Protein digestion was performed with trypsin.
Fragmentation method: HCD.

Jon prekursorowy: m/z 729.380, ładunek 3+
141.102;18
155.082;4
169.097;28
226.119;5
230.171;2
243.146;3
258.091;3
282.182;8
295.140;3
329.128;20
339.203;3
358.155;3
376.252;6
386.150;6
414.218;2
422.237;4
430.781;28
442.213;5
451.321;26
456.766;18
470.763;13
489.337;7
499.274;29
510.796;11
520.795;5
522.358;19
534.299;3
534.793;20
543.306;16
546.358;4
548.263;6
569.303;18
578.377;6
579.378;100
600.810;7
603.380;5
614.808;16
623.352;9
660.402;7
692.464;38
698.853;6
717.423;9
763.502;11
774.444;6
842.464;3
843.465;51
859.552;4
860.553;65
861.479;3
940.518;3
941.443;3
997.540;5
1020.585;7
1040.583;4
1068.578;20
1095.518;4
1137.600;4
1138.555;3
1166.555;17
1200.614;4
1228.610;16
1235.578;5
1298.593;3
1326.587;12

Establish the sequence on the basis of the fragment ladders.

The 3+ precursor ion, m/z 729.380, has neutral mass 2185.118 Da.

Stepping through the y ions from the C-terminus, beginning from water plus a proton (19.018):
y1 451.321: +432.303 = K(+304.21)
y2 522.358: +71.037 = A
y3 579.378: +57.020 = G
y4 692.464: +113.086 = L/I
y5 763.502: +71.038 = A
y6 860.553: +97.051 = P
y7 1020.585: +160.032 = C(+57.02)
What is left from the last y ion to MH+: 1165.54 = a gap that this step does not resolve

Starting from a proton (1.007), the b series reads from the N-terminus:
b1 376.252: +375.245 = A with the terminal +304.21
b2 489.337: +113.085 = L/I
b3 546.358: +57.021 = G
b4 603.380: +57.022 = G
b5 660.402: +57.022 = G
b6 717.423: +57.021 = G
b7 774.444: +57.021 = G
b8 941.443: +166.999 = S(+79.97)
b10 1095.518: +154.075 = a mass that would fit G + P
b11 1166.555: +71.037 = A
b12 1326.587: +160.032 = C(+57.02)

Sequence with mass gaps: [TMTpro]-ALGGGGGS[Phospho]<gap 154.075>AC[Carbamidomethyl]PALGAK[TMTpro]. L is written for L/I.

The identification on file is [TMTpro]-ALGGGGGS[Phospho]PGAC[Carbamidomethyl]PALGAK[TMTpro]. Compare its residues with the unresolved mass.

154.075: PG, 154.074 by calculation
Calculated mass 2185.121 Da; observed 2185.118 Da.

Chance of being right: 99%
Ions assigned: 141.102 is int(PA-CO), 155.082 is int(PG), 169.097 is int(PA), 226.119 is int(PGA), 258.091 is int(C[Carbamidomethyl]P), 282.182 is int(PAL), 329.128 is int(AC[Carbamidomethyl]P), 339.203 is int(PALG), 376.252 is b1, 386.150 is int(PGAC[Carbamidomethyl]), 430.781 is y6++, 442.213 is int(C[Carbamidomethyl]PAL), 451.321 is y1, 489.337 is b2, 510.796 is y7++, 522.358 is y2, 546.358 is b3, 579.378 is y3, 603.380 is b4, 623.352 is y10++, 660.402 is b5, 692.464 is y4, 717.423 is b6, 763.502 is y5, 774.444 is b7, 843.465 is b8-H3PO4, 860.553 is y6, 940.518 is b9-H3PO4, 941.443 is b8, 997.540 is b10-H3PO4, 1020.585 is y7, 1068.578 is b11-H3PO4, 1095.518 is b10, 1138.555 is a11, 1166.555 is b11, 1228.610 is b12-H3PO4, 1298.593 is a12, 1326.587 is b12